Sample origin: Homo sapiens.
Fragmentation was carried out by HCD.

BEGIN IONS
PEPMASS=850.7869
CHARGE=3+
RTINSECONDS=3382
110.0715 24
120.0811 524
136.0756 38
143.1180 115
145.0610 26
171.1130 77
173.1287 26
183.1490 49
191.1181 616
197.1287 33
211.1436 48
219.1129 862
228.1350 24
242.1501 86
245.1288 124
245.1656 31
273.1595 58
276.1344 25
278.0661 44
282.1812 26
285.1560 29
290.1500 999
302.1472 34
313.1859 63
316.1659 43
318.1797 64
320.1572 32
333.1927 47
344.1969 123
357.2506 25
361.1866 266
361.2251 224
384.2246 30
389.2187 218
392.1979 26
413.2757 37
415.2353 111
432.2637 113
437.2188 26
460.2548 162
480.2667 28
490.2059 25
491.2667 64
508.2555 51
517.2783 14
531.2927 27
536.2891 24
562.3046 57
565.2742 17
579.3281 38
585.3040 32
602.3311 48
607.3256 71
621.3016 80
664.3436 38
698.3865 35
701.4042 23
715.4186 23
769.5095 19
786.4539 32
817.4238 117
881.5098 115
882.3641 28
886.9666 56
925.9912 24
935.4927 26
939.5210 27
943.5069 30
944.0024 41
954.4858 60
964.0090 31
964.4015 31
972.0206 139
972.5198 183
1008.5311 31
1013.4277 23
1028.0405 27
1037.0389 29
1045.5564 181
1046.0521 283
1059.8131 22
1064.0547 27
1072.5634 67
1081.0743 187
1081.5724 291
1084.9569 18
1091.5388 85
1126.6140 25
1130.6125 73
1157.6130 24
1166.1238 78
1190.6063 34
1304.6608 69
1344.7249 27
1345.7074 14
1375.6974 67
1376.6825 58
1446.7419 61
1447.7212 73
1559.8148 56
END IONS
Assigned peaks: [(1376.6825, "y14"), (1447.7212, "y15"), (944.0024, "y19++"), (972.5198, "y20++"), (1046.0521, "y21++"), (1081.5724, "y22++"), (219.1129, "b2"), (290.1500, "b3"), (389.2187, "b4"), (460.2548, "b5"), (607.3256, "b6"), (664.3436, "b7"), (1166.1238, "b23++"), (145.0610, "y2-H2O"), (935.4927, "y19-NH3++"), (964.0090, "y20-NH3++"), (1037.0389, "y21-H2O++"), (1072.5634, "y22-H2O++"), (1157.6130, "b12-NH3"), (191.1181, "a2"), (361.2251, "a4"), (432.2637, "a5"), (579.3281, "a6"), (143.1180, "AV-CO internal"), (171.1130, "AV internal"), (197.1287, "PV internal"), (228.1350, "IN internal"), (242.1501, "AVA internal"), (276.1344, "AFG internal"), (285.1560, "GIN internal"), (318.1797, "FAV internal"), (384.2246, "GINV internal"), (110.0715, "imm(H)"), (120.0811, "imm(F)")]
Candidate peptides: {"AFAVAFGINVLAANVHHPVLGMTGSG": "90%"}
Chemical formula: C116H180N32O31S
Matched intensity: 61%
Bond coverage: 9 of 25
From protein: Biotinidase (BTD, P43251)
Organism: Homo sapiens